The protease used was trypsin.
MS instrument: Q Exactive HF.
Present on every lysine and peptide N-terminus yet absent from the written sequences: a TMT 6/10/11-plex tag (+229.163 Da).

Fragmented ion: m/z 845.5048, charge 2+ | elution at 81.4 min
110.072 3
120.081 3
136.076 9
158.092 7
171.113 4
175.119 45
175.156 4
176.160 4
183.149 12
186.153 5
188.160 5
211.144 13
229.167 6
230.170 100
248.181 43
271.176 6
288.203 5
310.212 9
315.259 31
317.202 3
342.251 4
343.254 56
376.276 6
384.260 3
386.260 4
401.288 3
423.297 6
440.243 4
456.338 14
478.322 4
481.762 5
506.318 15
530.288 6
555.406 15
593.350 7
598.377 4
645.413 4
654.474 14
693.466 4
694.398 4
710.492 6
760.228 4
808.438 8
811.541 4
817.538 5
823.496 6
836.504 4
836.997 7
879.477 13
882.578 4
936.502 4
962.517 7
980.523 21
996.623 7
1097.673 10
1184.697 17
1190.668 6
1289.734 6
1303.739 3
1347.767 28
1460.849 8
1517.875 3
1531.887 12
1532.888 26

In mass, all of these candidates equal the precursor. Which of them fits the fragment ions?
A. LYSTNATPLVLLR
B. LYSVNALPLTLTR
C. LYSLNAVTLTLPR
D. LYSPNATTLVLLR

A, which is LYSTNATPLVLLR. How many b and y ions does each candidate match? 19 for A, 7 for B, 7 for C and 11 for D.

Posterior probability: 0.99
Assignments:
136.08: imm Y
158.09: y1-17
175.12: y1
183.15: internal-PL-28
211.14: internal-PL
230.17: cleaved tag
271.18: y2-17
288.20: y2
310.21: internal-PLV
315.26: a1
343.25: b1
384.26: y3-17
401.29: y3
423.30: internal-PLVL
478.32: a2
506.32: b2
593.35: b3
693.47: y6-17
694.40: b4
710.49: y6
808.44: b5
811.54: y7
836.50: parent-18^2+
837.00: parent-17^2+
879.48: b6
882.58: y8
962.52: b7-18
980.52: b7
996.62: y9
1097.67: y10
1184.70: y11
1190.67: b9
1289.73: b10
1347.77: y12